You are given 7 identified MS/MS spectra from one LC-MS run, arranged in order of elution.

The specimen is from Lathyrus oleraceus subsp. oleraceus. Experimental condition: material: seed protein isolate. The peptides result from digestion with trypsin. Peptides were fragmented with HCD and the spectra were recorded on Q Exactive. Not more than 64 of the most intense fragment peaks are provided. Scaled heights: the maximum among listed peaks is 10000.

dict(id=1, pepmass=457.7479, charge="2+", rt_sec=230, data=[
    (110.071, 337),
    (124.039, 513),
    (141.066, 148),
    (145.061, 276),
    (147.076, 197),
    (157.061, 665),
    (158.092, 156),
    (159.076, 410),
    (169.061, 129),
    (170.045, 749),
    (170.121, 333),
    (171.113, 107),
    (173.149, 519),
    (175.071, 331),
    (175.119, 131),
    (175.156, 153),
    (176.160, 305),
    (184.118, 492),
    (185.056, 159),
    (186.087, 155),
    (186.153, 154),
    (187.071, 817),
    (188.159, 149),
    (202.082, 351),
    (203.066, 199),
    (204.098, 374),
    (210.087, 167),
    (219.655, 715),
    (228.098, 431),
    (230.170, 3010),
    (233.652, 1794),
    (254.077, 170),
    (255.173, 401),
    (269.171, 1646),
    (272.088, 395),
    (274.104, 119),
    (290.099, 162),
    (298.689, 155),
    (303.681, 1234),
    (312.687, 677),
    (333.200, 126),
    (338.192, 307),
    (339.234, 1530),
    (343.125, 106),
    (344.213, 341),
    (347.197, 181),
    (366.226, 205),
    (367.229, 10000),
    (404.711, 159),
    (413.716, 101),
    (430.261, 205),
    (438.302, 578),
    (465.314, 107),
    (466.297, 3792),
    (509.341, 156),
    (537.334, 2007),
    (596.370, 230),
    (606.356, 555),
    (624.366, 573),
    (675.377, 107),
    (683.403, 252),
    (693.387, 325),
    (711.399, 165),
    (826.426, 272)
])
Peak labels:
204.098  y2
367.229  b1
466.297  b2
537.334  b3
624.366  b4
312.687  b4++
711.399  b5
186.087  y2-H2O
187.071  y2-NH3
274.104  y3-NH3
606.356  b4-H2O
303.681  b4-H2O++
693.387  b5-H2O
347.197  b5-H2O++
404.711  b6-NH3++
339.234  a1
438.302  a2
509.341  a3
596.370  a4
683.403  a5
141.066  internal-AS-H2O
147.076  internal-SS-CO
157.061  internal-SS-H2O
159.076  internal-AS
171.113  internal-VA
175.071  internal-SS
202.082  internal-SN
110.071  immonium H
230.170  tag ion
Peptide matches: {"(+229.16)-HVASSNA": 0.95}
Formula: C35[13C]4H64N11[15N]O13 | Matched intensity: 70% | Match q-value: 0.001 | Protein: Thioredoxin h (trxh, Q9AR82)

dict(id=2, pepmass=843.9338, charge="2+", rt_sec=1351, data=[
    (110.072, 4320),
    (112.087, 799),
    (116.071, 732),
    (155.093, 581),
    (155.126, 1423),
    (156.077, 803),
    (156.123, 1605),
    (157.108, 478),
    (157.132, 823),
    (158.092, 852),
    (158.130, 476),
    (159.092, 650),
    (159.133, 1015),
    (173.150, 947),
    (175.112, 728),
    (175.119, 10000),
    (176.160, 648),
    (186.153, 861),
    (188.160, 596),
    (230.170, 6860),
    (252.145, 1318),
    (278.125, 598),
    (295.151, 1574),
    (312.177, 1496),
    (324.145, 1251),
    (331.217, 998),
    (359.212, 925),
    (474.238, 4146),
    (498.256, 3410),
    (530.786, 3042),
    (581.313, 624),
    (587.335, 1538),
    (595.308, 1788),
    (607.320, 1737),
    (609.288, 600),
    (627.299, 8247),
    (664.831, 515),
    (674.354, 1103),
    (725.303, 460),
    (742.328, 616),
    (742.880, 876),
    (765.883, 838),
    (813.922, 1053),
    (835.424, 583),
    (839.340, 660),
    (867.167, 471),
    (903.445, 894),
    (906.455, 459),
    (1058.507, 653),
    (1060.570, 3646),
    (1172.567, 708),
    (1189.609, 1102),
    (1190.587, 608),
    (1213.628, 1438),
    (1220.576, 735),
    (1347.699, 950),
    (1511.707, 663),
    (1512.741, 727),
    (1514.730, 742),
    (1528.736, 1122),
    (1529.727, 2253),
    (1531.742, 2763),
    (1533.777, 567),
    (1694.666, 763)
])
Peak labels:
175.119  y1
312.177  y2
498.256  y3
627.299  y4
742.328  y5
1213.628  y7
607.320  y7++
664.831  y8++
359.212  b1
474.238  b2
1060.570  b5
530.786  b5++
1189.609  b6
595.308  b6++
1512.741  b8
157.108  y1-H2O
158.092  y1-NH3
295.151  y2-NH3
609.288  y4-H2O
725.303  y5-NH3
839.340  y6-NH3
331.217  a1
835.424  precursor-NH3++
324.145  internal-WH
587.335  internal-DK(+229.16)N
110.072  immonium H
112.087  immonium R-NH3
159.092  immonium W
230.170  tag ion
Peptide matches: {"(+229.16)-EDK(+229.16)NDEWHR": 0.99}
Formula: C67[13C]8H113N19[15N]2O23 | Matched intensity: 67% | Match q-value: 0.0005

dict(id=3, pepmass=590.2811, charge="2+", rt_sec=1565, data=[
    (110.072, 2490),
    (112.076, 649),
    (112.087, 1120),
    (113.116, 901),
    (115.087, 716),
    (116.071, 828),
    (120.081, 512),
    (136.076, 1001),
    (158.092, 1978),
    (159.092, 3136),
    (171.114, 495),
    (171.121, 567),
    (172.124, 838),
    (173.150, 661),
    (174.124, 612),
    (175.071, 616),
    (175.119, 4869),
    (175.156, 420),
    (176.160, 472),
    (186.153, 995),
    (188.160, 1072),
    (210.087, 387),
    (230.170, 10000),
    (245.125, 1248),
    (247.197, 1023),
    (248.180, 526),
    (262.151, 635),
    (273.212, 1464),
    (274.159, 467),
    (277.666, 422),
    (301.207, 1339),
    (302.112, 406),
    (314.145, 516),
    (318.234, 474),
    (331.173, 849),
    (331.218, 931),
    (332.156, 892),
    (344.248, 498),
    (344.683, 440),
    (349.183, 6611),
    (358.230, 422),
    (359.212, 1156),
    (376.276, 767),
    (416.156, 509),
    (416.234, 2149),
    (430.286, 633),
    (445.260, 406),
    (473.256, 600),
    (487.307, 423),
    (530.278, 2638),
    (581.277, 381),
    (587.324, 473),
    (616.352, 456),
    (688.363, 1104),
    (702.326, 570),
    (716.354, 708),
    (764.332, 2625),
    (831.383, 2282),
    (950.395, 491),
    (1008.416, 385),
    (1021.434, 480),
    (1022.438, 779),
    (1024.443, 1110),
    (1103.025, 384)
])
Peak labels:
175.119  y1
262.151  y2
349.183  y3
764.332  y7
301.207  b1
416.234  b2
473.256  b3
530.278  b4
716.354  b5
831.383  b6
158.092  y1-NH3
245.125  y2-NH3
331.173  y3-H2O
332.156  y3-NH3
273.212  a1
445.260  a3
688.363  a5
581.277  precursor-H2O++
175.071  internal-SS
302.112  internal-WD
416.156  internal-DGGW
112.087  immonium R-NH3
159.092  immonium W
230.170  tag ion
Peptide matches: {"(+229.16)-ADGGWDSSR": 0.99}
Formula: C46[13C]4H75N14[15N]O18 | Matched intensity: 64% | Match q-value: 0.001 | Protein: Protein transport protein S13 B (KIW84_020346, A0A9D5B7R5)

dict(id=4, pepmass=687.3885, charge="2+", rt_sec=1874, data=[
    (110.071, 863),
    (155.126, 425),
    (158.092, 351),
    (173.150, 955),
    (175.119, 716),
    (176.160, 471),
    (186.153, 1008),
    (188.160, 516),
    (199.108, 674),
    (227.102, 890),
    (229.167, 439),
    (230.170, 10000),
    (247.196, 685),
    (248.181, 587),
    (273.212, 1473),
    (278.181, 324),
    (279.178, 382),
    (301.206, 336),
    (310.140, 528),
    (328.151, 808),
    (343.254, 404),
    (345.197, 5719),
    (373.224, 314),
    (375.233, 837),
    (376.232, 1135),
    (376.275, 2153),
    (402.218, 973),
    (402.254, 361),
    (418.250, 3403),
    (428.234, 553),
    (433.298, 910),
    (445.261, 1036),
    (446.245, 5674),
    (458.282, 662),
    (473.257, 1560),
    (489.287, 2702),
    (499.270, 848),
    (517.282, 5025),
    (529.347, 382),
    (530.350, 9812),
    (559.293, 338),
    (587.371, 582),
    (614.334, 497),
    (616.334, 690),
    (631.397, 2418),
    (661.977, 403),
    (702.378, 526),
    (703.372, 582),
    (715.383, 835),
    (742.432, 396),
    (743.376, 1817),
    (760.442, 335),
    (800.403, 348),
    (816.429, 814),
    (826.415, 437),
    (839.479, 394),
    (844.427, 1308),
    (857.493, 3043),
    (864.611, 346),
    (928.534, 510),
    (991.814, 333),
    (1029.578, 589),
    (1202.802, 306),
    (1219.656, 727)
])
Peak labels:
376.275  y1
433.298  y2
530.350  y3
631.397  y4
760.442  y5
857.493  y6
928.534  y7
1029.578  y8
345.197  b1
446.245  b2
517.282  b3
614.334  b4
743.376  b5
844.427  b6
742.432  y5-H2O
839.479  y6-H2O
428.234  b2-H2O
499.270  b3-H2O
826.415  b6-H2O
418.250  a2
489.287  a3
715.383  a5
816.429  a6
199.108  internal-TP
227.102  internal-PE
310.140  internal-PET-H2O
328.151  internal-PET
230.170  tag ion
Peptide matches: {"(+229.16)-DTAPETPGK(+229.16)": 0.99}
Formula: C54[13C]8H102N12[15N]2O20 | Matched intensity: 74% | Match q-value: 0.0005 | Protein: H(+)-exporting diphosphatase (KIW84_041225, A0A9D4X9E0)

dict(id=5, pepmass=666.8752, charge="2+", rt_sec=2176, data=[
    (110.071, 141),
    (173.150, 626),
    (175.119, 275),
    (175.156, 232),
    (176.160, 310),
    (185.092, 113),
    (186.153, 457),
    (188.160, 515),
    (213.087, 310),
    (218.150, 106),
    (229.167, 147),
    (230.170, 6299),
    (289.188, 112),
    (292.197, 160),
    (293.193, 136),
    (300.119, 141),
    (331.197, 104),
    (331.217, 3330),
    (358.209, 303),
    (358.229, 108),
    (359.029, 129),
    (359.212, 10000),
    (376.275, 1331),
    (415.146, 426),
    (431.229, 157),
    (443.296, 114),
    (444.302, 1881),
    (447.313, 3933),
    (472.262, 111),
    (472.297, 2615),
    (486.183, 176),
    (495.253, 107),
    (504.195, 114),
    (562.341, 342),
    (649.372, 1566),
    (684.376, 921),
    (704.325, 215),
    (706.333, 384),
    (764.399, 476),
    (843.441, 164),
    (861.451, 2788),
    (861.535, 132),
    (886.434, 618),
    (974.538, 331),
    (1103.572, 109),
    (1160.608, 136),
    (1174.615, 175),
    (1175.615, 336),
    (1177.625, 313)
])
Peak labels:
376.275  y1
447.313  y2
562.341  y3
649.372  y4
764.399  y5
861.451  y6
431.229  y6++
974.538  y7
359.212  b1
472.297  b2
684.376  b4
886.434  b6
843.441  y6-H2O
331.217  a1
444.302  a2
185.092  internal-PD-CO
213.087  internal-PD
300.119  internal-PDS
415.146  internal-PDSD
486.183  internal-PDSDA
230.170  tag ion
Peptide matches: {"(+229.16)-EIPDSDAK(+229.16)": 0.99}
Formula: C52[13C]8H99N11[15N]2O20 | Matched intensity: 86% | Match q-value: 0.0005 | Protein: Calreticulin (KIW84_064128, A0A9D4WAS3)

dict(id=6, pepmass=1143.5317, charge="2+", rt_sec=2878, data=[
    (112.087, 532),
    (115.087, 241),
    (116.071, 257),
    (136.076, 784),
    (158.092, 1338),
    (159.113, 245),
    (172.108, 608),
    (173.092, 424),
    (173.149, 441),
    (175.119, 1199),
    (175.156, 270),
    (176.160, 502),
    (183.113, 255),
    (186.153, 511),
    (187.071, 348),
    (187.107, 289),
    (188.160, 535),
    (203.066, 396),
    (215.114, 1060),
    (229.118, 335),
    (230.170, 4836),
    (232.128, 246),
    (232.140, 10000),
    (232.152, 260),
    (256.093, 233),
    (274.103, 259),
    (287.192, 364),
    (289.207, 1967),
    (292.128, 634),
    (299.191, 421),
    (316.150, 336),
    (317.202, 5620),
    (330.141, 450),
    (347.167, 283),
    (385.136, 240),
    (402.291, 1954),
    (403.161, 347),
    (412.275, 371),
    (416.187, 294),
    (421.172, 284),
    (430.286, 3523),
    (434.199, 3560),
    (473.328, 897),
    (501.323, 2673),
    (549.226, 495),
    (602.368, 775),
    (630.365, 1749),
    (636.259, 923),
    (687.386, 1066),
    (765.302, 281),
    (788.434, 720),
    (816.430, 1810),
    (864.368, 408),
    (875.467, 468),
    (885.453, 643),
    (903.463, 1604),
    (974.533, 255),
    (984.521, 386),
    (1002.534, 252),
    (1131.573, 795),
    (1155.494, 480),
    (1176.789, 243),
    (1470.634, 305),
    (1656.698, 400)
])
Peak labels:
175.119  y1
232.140  y2
347.167  y3
434.199  y4
549.226  y5
636.259  y6
765.302  y7
864.368  y8
1155.494  y10
1470.634  y13
1656.698  y15
317.202  b1
430.286  b2
501.323  b3
630.365  b4
687.386  b5
816.430  b6
903.463  b7
1002.534  b8
1131.573  b9
158.092  y1-NH3
215.114  y2-NH3
330.141  y3-NH3
416.187  y4-H2O
412.275  b2-H2O
885.453  b7-H2O
984.521  b8-H2O
289.207  a1
402.291  a2
473.328  a3
602.368  a4
788.434  a6
875.467  a7
974.533  a8
159.113  internal-SV-CO
187.071  internal-EG
187.107  internal-SV
203.066  internal-SD
229.118  internal-VE
256.093  internal-GES-H2O
274.103  internal-GES
292.128  internal-YQ
316.150  internal-ESV
403.161  internal-EYQ-H2O
421.172  internal-EYQ
112.087  immonium R-NH3
136.076  immonium Y
230.170  tag ion
Peptide matches: {"(+229.16)-SLAEGESVEYQVESDSDGR": 0.99}
Formula: C91[13C]4H149N24[15N]O40 | Matched intensity: 91% | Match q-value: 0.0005 | Protein: Uncharacterized protein (KIW84_073946, A0A9D4VQJ5)

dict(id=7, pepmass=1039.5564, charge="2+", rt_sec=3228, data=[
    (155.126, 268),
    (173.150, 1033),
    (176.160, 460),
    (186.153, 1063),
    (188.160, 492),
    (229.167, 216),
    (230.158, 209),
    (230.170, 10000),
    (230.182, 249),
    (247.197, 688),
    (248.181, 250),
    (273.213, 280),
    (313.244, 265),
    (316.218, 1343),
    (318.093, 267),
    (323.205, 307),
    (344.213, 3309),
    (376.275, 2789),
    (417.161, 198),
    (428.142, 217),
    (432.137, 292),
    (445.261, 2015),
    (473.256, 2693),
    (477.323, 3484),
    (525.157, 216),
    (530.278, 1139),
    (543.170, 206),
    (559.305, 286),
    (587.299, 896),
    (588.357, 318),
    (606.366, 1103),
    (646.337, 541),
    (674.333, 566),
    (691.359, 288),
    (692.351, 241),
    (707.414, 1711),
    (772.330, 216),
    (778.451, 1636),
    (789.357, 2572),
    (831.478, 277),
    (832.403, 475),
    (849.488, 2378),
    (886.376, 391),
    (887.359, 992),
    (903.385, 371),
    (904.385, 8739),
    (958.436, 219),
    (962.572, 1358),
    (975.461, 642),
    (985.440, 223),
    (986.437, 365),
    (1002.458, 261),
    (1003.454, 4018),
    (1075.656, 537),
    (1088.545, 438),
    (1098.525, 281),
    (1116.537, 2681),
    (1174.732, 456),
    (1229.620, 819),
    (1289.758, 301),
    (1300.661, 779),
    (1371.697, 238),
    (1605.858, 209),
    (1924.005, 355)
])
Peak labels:
376.275  y1
477.323  y2
606.366  y3
707.414  y4
778.451  y5
849.488  y6
962.572  y7
1075.656  y8
1174.732  y9
1289.758  y10
1605.858  y14
344.213  b1
473.256  b2
530.278  b3
587.299  b4
674.333  b5
789.357  b6
904.385  b7
1003.454  b8
1116.537  b9
1229.620  b10
1300.661  b11
1371.697  b12
588.357  y3-H2O
831.478  y6-H2O
772.330  b6-NH3
886.376  b7-H2O
887.359  b7-NH3
985.440  b8-H2O
1098.525  b9-H2O
316.218  a1
445.261  a2
559.305  a4
646.337  a5
975.461  a8
1088.545  a9
318.093  internal-SDD
417.161  internal-SDDV
230.170  tag ion
Peptide matches: {"(+229.16)-NEGGSDDVIIAATETK(+229.16)": 0.99}
Formula: C82[13C]8H150N20[15N]2O33 | Matched intensity: 87% | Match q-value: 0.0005 | Protein: Seed biotin-containing protein SBP65 (KIW84_057599, A0A9D4X1H4)